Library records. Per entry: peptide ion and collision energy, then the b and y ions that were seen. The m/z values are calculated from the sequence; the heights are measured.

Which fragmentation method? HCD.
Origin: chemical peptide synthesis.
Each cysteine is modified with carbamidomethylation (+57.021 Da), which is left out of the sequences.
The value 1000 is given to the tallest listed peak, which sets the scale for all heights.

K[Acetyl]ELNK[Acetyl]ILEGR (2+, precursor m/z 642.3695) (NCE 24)
#1 175.12 | 50 <y1>
#2 232.14 | 550 <y2>
#3 300.16 | 750 <b2>
#4 361.18 | 520 <y3>
#5 413.24 | 310 <b3>
#6 474.27 | 710 <y4>
#7 492.80 | 110 <y8++>
#8 527.28 | 160 <b4>
#9 557.32 | 20 <y9++>
#10 587.35 | 500 <y5>
#11 697.39 | 330 <b5>
#12 757.46 | 300 <y6>
#13 810.47 | 250 <b6>
#14 871.50 | 610 <y7>
#15 923.56 | 140 <b7>
#16 984.58 | 1000 <y8>
#17 1052.60 | 140 <b8>
#18 1109.62 | 20 <b9>
#19 1113.63 | 200 <y9>

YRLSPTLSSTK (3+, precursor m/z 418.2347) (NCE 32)
#1 147.11 | 230 <y1>
#2 211.62 | 10 <y4++>
#3 248.16 | 290 <y2>
#4 260.65 | 70 <b4++>
#5 268.16 | 10 <y5++>
#6 309.17 | 110 <b5++>
#7 320.17 | 210 <b2>
#8 335.19 | 260 <y3>
#9 359.70 | 30 <b6++>
#10 367.21 | 60 <y7++>
#11 422.22 | 810 <y4>
#12 433.26 | 140 <b3>
#13 503.27 | 70 <b9++>
#14 520.29 | 1000 <b4>
#15 535.31 | 430 <y5>
#16 617.34 | 20 <b5>
#17 636.36 | 180 <y6>
#18 718.39 | 240 <b6>
#19 733.41 | 40 <y7>
#20 831.47 | 10 <b7>

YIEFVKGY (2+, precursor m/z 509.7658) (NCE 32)
#1 182.08 | 520 <y1>
#2 239.10 | 40 <y2>
#3 277.15 | 310 <b2>
#4 367.20 | 1000 <y3>
#5 406.20 | 80 <b3>
#6 466.27 | 240 <y4>
#7 553.27 | 30 <b4>
#8 613.33 | 240 <y5>
#9 742.38 | 630 <y6>
#10 855.46 | 80 <y7>

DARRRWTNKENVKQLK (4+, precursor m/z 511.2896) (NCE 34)
#1 147.11 | 1000 <y1>
#2 187.07 | 111 <b2>
#3 260.20 | 259 <y2>
#4 308.21 | 37 <y5++>
#5 328.19 | 74 <b5++>
#6 343.17 | 74 <b3>
#7 365.23 | 222 <y6++>
#8 388.26 | 111 <y3>
#9 395.55 | 222 <b9+++>
#10 438.57 | 370 <b10+++>
#11 463.26 | 111 <y11+++>
#12 476.58 | 259 <b11+++>
#13 499.27 | 148 <b4>
#14 509.60 | 370 <b12+++>
#15 516.35 | 407 <y4>
#16 528.78 | 111 <b8++>
#17 552.30 | 519 <b13+++>
#18 592.82 | 185 <b9++>
#19 594.99 | 593 <b14+++>
#20 632.68 | 593 <b15+++>
#21 714.37 | 222 <b11++>
#22 729.46 | 185 <y6>
#23 827.95 | 222 <b13++>

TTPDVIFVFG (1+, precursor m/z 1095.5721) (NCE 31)
#1 203.10 | 250 <b2>
#2 223.11 | 456 <y2>
#3 322.18 | 118 <y3>
#4 415.18 | 294 <b4>
#5 514.25 | 1000 <b5>
#6 582.33 | 162 <y5>
#7 627.33 | 574 <b6>
#8 774.40 | 515 <b7>
#9 873.47 | 279 <b8>

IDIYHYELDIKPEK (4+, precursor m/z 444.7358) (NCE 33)
#1 147.11 | 190 <y1>
#2 229.12 | 240 <b2>
#3 251.16 | 20 <y4++>
#4 276.16 | 90 <y2>
#5 307.70 | 300 <y5++>
#6 342.20 | 20 <b3>
#7 365.21 | 20 <y6++>
#8 373.21 | 1000 <y3>
#9 421.75 | 50 <y7++>
#10 424.56 | 60 <y10+++>
#11 478.91 | 80 <y11+++>
#12 486.27 | 20 <y8++>
#13 501.30 | 230 <y4>
#14 516.61 | 30 <y12+++>
#15 554.95 | 70 <y13+++>
#16 567.81 | 60 <y9++>
#17 614.39 | 110 <y5>
#18 636.34 | 220 <y10++>
#19 642.32 | 20 <b5>
#20 717.87 | 130 <y11++>
#21 729.41 | 140 <y6>
#22 805.39 | 10 <b6>
#23 842.50 | 80 <y7>
#24 934.43 | 140 <b7>
#25 971.54 | 60 <y8>
#26 1134.60 | 120 <y9>
#27 1162.54 | 30 <b9>

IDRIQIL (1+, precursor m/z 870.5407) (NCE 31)
#1 229.12 | 90 <b2>
#2 373.24 | 90 <y3>
#3 385.22 | 340 <b3>
#4 498.30 | 90 <b4>
#5 626.36 | 190 <b5>
#6 642.43 | 1000 <y5>
#7 739.45 | 280 <b6>
#8 757.46 | 710 <y6>

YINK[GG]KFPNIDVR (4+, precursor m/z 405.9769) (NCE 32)
#1 175.12 | 190 <y1>
#2 251.65 | 30 <y4++>
#3 274.19 | 1000 <y2>
#4 277.15 | 100 <b2>
#5 389.21 | 580 <y3>
#6 391.20 | 20 <b3>
#7 454.75 | 10 <b6++>
#8 494.78 | 20 <y8++>
#9 502.30 | 110 <y4>
#10 560.30 | 10 <b8++>
#11 615.85 | 30 <y9++>
#12 616.34 | 80 <y5>
#13 633.34 | 40 <b4>
#14 713.39 | 150 <y6>
#15 729.41 | 40 <y11++>
#16 860.46 | 70 <y7>
#17 908.50 | 20 <b6>
#18 988.56 | 40 <y8>

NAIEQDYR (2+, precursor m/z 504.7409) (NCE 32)
#1 175.12 | 90 <y1>
#2 186.09 | 400 <b2>
#3 299.17 | 190 <b3>
#4 338.18 | 610 <y2>
#5 453.21 | 110 <y3>
#6 581.27 | 270 <y4>
#7 710.31 | 1000 <y5>
#8 823.39 | 720 <y6>
#9 894.43 | 50 <y7>

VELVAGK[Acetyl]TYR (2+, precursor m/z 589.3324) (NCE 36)
#1 175.12 | 90 <y1>
#2 229.12 | 1000 <b2>
#3 338.18 | 50 <y2>
#4 342.20 | 280 <b3>
#5 369.20 | 10 <y6++>
#6 439.23 | 60 <y3>
#7 441.27 | 10 <b4>
#8 609.34 | 40 <y4>
#9 666.36 | 370 <y5>
#10 737.39 | 880 <y6>
#11 836.46 | 440 <y7>
#12 949.55 | 350 <y8>
#13 1078.59 | 50 <y9>